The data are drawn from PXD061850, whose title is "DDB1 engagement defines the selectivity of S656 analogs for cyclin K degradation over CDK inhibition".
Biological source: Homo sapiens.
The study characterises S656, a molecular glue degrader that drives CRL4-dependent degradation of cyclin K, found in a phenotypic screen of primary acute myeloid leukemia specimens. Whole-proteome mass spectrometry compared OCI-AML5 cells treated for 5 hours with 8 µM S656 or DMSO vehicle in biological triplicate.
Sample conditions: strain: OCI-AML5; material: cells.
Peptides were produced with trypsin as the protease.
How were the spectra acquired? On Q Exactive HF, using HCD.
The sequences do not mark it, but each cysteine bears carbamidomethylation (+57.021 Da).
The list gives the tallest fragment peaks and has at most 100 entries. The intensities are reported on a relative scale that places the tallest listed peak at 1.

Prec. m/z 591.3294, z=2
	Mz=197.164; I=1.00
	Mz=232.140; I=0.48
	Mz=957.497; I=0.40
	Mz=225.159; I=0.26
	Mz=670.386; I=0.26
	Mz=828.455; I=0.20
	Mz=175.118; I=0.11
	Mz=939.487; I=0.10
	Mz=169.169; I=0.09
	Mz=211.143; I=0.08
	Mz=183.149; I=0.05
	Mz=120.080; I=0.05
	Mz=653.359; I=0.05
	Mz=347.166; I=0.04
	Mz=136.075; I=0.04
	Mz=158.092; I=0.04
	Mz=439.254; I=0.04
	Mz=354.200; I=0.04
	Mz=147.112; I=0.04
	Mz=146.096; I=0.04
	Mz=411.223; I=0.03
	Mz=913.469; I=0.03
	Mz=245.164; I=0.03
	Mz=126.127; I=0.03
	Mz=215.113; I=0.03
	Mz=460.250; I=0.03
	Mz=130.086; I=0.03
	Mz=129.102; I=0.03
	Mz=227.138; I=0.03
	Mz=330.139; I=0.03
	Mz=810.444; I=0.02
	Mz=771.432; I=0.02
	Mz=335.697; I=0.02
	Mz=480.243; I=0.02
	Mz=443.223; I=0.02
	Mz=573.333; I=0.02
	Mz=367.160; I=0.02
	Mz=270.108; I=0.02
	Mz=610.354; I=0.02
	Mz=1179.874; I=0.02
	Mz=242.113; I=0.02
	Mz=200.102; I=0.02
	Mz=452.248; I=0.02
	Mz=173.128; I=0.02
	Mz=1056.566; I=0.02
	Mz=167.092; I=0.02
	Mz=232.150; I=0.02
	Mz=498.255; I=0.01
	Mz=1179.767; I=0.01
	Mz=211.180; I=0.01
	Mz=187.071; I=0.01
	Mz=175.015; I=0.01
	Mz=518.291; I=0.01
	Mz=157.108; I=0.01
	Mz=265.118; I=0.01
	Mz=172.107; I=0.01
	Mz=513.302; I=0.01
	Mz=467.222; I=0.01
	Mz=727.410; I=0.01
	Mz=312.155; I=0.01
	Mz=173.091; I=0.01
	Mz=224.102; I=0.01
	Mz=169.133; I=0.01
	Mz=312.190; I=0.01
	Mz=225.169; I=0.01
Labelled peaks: 157.108 -> y1-H2O+; 158.092 -> y1-NH3+; 175.118 -> y1+; 183.149 -> internal PL-CO; 187.071 -> internal EG; 197.164 -> a2+; 211.143 -> internal PL; 215.113 -> y2-NH3+; 225.159 -> b2+; 232.140 -> y2+; 312.190 -> internal TPL; 330.139 -> y3-NH3+; 335.697 -> y6++; 347.166 -> y3+; 354.200 -> b3+; 411.223 -> b4+; 439.254 -> internal PLID; 443.223 -> y4-NH3+; 460.250 -> y4+; 573.333 -> y5+; 653.359 -> y6-NH3+; 670.386 -> y6+; 771.432 -> y7+; 810.444 -> y8-H2O+; 828.455 -> y8+; 939.487 -> y9-H2O+; 957.497 -> y9+; 1056.566 -> y10+
Candidates:
1. [Delta:H(2)C(2)]-VVEGTPLIDGR (0.85)
Modifications: an acetaldehyde adduct on the N-terminus | Error: -0.8 ppm | Bond coverage: 10 of 10 | Measured neutral mass: 1180.644 Da | Order not shown by the fragments: none